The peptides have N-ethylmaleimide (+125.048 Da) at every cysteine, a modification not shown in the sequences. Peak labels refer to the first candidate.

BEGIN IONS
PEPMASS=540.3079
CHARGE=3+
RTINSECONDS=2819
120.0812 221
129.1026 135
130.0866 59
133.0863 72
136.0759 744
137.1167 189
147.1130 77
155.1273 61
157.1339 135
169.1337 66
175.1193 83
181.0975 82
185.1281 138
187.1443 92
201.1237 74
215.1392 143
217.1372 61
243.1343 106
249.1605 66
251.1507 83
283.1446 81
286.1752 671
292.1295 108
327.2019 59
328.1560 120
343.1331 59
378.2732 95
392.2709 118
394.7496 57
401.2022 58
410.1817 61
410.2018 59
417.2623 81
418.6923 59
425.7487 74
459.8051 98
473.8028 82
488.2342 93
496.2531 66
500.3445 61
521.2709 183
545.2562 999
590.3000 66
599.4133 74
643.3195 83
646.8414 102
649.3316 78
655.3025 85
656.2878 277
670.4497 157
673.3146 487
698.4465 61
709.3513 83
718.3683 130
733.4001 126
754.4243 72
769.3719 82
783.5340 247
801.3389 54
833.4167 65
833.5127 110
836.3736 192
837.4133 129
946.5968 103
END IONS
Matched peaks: 136.0759 [Imm-Y], 185.1281 [y1], 251.1507 [internal HL], 286.1752 [y2], 292.1295 [internal YQ], 328.1560 [y6-H2O^2], 392.2709 [b7^2], 401.2022 [y3], 410.1817 [y7-NH3^2], 418.6923 [y7^2], 473.8028 [b8^2], 488.2342 [y4], 500.3445 [b4], 545.2562 [y5], 599.4133 [b5], 655.3025 [y6-H2O], 656.2878 [y6-NH3], 670.4497 [b6], 673.3146 [y6], 783.5340 [b7], 836.3736 [y7], 946.5968 [b8]
Best hit: IK(+8)HLVALYQGSDTR(+10) - very strong
Calculated monoisotopic mass: 1617.8958 Da
Precursor mass error: +3.8 ppm
Bond coverage: 10 of 13
From protein: alpha-glucosidase (CD98hc, A0A0B4KGE4)
Taxon: Drosophila melanogaster
Measured neutral mass: 1617.902 Da
Order not fixed by the main ion series: I1-L4

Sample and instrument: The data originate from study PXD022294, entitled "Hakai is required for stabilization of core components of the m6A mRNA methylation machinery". Sample species: Drosophila melanogaster. Sample conditions: strain: S2R+; material: cells; silac mix: Hakai knockdown (heavy) vs lacZ control knockdown (light), forward. Peptides were generated by digestion with trypsin. Run on Q Exactive Plus, fragmented with HCD.